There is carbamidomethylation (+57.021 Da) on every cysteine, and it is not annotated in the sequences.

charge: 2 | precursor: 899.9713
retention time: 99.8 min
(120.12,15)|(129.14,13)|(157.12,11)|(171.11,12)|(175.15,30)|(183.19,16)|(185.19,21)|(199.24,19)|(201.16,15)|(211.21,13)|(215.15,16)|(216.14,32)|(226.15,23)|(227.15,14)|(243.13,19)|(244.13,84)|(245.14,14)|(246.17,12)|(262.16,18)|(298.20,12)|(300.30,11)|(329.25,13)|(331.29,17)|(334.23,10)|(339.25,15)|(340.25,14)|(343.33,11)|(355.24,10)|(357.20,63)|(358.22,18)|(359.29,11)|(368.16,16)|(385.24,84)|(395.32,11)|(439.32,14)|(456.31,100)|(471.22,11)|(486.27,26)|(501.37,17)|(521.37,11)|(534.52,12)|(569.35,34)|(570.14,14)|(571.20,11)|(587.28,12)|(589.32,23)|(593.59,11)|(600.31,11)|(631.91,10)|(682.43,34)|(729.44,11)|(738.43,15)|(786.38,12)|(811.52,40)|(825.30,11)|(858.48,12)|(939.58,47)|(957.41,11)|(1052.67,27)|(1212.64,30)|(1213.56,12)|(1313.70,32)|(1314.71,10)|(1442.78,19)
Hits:
1. NELETCLQELIAPIR, 0.95
2. NELETCLQELLAPIR, 0.05
The sequence fits with Ile and with Leu.
Mods: only the fixed ones
Calculated mass: 1797.9295 Da
Precursor error: -0.8 ppm
Share of listed intensity explained: 60%
Bond coverage: 12 of 14
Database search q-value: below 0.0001
Neutral mass: 1797.928 Da
Annotation, assuming the first: 175.15: y1+, 385.24: y3+, 456.31: y4+, 569.35: y5+, 682.43: y6+, 811.52: y7+, 939.58: y8+, 1052.67: y9+, 1212.64: y10+, 1313.70: y11+, 1442.78: y12+, 244.13: b2+, 357.20: b3+, 486.27: b4+, 587.28: b5+, 157.12: y1-H2O+, 368.16: y3-NH3+, 439.32: y4-NH3+, 226.15: b2-H2O+, 339.25: b3-H2O+, 216.14: a2+, 329.25: a3+, 358.22: b3+ isotope, 1314.71: y11+ isotope

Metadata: Conditions of this sample: organism: Salmonella enterica serovar Typhimurium; material: cells; medium: M9CA medium with glucose. The proteins underwent trypsin digestion. The data come from Orbitrap Fusion Lumos. Fragment tolerance: 0.5 m/z.